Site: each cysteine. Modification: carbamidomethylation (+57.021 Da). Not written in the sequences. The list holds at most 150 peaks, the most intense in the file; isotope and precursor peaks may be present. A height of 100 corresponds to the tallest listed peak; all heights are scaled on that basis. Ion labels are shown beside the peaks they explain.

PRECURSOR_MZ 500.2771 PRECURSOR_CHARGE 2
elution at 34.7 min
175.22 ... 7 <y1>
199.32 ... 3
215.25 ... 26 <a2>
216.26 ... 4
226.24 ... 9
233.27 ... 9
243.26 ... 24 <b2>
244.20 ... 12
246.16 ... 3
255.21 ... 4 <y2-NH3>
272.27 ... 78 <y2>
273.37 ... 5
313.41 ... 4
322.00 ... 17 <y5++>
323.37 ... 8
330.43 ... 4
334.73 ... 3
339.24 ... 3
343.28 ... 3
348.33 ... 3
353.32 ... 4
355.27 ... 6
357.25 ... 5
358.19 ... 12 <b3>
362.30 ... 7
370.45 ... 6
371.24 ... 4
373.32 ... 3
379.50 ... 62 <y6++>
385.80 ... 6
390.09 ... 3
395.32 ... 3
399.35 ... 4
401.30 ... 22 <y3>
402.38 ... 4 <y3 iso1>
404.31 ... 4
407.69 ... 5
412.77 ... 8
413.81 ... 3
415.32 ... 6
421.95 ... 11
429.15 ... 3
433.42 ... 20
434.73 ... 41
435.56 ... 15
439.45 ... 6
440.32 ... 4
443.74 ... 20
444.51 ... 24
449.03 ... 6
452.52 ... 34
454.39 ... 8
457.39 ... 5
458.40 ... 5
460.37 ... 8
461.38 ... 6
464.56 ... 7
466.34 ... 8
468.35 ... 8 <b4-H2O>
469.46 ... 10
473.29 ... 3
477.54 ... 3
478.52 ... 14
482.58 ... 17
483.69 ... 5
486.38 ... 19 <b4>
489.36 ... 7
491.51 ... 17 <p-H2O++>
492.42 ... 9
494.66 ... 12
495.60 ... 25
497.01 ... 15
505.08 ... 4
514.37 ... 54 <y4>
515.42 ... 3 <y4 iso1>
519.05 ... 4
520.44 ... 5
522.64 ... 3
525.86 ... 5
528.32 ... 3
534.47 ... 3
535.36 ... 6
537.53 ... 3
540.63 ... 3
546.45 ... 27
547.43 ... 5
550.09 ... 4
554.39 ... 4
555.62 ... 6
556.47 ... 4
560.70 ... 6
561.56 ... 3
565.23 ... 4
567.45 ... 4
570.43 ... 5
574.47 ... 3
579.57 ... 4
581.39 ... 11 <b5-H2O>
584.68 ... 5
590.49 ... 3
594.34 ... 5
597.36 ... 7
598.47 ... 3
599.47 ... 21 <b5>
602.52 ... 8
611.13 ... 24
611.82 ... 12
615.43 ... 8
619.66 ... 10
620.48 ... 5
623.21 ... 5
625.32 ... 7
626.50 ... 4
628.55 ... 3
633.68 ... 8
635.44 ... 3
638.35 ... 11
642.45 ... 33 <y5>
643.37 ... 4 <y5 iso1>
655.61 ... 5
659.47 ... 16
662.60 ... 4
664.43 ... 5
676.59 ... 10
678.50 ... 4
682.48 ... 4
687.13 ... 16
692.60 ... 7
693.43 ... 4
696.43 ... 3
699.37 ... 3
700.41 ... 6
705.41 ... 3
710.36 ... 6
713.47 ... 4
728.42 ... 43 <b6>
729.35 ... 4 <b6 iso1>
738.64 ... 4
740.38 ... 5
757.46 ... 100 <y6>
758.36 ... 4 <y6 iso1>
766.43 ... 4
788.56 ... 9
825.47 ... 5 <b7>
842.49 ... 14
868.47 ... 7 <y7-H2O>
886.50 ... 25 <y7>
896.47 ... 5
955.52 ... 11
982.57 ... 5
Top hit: LEDKLEPR
Confidence: confident
Mods: none
Calculated monoisotopic mass: 998.5397 Da
Precursor mass error: -0.0 ppm
Explained intensity: 40%
Bonds covered: 7 of 7
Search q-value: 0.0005
Source protein: Natriuretic peptides A (NPPA, A0A6J0SMU4)
Residues: 72-79
Taxon: Pogona vitticeps
Neutral mass: 998.540 Da

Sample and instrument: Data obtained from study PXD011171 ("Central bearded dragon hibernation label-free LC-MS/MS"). Origin (species): Pogona vitticeps. Enzyme used for proteolysis: trypsin. MS used: Orbitrap Fusion Lumos. Fragments were measured at unit resolution, so match them within 0.5 m/z.